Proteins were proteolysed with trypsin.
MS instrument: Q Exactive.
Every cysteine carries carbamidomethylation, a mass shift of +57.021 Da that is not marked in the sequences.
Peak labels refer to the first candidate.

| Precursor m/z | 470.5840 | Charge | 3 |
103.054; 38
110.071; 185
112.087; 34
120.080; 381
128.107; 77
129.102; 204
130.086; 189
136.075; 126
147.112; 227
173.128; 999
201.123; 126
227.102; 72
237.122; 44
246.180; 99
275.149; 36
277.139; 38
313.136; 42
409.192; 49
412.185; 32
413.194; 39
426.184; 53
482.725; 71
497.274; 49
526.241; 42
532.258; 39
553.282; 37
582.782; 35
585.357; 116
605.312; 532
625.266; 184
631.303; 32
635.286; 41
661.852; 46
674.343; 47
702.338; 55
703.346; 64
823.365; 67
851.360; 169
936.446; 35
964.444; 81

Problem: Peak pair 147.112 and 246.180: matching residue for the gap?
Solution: The gap equals 99.068 and corresponds to valine (V), which has a residue mass of 99.068.

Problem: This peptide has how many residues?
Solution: It contains 12 residues.

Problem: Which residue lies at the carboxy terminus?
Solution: That is lysine (K).

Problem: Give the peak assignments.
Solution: 147.112 y1, 246.180 y2, 585.357 y5, 497.274 y8(2+), 605.312 y10(2+), 661.852 y11(2+), 201.123 b2, 413.194 b7(2+), 526.241 b9(2+), 582.782 b10(2+), 129.102 y1-H2O, 130.086 y1-NH3, 553.282 y9-NH3(2+), 173.128 a2, 227.102 int(PE), 409.192 int(HRD), 110.071 Imm-H, 112.087 Imm-R-NH3

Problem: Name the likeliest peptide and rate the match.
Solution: SLSEHRDPEIVK (99%)